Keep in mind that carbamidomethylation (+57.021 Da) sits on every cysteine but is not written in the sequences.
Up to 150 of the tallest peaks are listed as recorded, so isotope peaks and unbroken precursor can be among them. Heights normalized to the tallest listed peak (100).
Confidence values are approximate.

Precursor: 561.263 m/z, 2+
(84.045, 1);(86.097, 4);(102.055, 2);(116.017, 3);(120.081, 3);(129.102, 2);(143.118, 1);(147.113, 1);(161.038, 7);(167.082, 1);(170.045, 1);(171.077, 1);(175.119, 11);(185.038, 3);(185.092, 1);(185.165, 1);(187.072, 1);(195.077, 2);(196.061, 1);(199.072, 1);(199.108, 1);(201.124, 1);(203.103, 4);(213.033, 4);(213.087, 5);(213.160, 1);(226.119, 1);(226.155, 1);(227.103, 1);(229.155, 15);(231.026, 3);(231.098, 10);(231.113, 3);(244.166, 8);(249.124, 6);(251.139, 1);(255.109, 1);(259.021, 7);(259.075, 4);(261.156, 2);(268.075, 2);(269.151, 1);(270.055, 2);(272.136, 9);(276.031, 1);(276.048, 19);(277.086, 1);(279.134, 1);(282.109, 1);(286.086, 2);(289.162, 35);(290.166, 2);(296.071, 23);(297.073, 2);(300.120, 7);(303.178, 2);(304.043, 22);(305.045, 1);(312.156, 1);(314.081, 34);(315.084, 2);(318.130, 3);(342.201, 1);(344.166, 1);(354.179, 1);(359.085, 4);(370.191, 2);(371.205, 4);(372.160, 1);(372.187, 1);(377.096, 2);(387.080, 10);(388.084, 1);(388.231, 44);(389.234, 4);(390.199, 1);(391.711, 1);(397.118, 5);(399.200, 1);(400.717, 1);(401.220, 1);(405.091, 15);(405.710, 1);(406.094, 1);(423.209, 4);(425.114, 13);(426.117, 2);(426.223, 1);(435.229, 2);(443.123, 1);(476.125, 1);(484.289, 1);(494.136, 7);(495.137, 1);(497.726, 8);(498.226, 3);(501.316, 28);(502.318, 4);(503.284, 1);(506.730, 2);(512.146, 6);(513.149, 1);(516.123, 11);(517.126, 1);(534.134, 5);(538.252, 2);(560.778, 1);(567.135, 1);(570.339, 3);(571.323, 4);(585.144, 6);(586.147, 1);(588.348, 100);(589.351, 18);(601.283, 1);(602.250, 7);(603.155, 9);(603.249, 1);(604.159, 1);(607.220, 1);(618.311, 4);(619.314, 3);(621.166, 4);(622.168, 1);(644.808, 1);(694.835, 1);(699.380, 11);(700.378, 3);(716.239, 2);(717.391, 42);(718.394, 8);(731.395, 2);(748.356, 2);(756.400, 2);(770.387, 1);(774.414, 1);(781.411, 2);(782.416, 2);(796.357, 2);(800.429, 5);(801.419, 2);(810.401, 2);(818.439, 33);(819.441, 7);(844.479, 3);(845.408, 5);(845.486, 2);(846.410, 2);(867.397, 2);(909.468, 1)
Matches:
* [Acetyl]-DN[Deamidated]FSNLVNR	weak
* [Acetyl]-DNFSN[Deamidated]LVNR	very weak
* [Acetyl]-DNFN[Deamidated]SLVNR	very weak
Annotated peaks (top candidate):
388.231: y3
289.162: y2
501.316: y4
175.119: y1
272.136: y2-NH3
389.234: y3 iso1
86.097: immonium L/I
502.318: y4 iso1
371.205: y3-NH3
120.081: immonium F
290.166: y2 iso1
484.289: y4-NH3

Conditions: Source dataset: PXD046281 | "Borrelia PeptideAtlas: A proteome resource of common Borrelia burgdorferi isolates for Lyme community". Taxonomy: Borreliella burgdorferi. Recorded for this sample: run type: fraction series; strain: B31-5A4; extract: total proteome, high pH reversed-phase fractionation; fraction: fraction 9.